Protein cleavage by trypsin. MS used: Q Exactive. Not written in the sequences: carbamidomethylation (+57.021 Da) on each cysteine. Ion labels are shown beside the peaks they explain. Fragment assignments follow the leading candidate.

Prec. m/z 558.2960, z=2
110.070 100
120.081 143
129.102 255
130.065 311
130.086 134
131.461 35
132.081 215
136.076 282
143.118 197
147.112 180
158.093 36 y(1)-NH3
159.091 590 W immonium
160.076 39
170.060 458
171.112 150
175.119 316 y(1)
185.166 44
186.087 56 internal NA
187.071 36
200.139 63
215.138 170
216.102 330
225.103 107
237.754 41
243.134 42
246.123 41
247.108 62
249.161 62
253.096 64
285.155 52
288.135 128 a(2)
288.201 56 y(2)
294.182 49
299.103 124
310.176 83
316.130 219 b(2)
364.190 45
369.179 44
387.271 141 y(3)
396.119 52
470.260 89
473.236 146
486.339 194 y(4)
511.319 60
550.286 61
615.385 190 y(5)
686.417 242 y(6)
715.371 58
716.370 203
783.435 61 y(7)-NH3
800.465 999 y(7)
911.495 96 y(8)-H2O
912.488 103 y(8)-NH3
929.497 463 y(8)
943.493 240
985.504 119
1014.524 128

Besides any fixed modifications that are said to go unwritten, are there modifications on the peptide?
None to report.

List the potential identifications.
WENAEVVLR
How sure: very strong, 99%

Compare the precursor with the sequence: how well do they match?
Using the theoretical m/z of 558.2958, one obtains an error of +0.3 ppm.

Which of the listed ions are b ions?
b2.

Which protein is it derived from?
AT05261p (CG31652, Q58CJ1), residues 158 to 166.

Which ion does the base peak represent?
It is y(7) at m/z 800.465: the last 7 residues (NAEVVLR), charge 1+.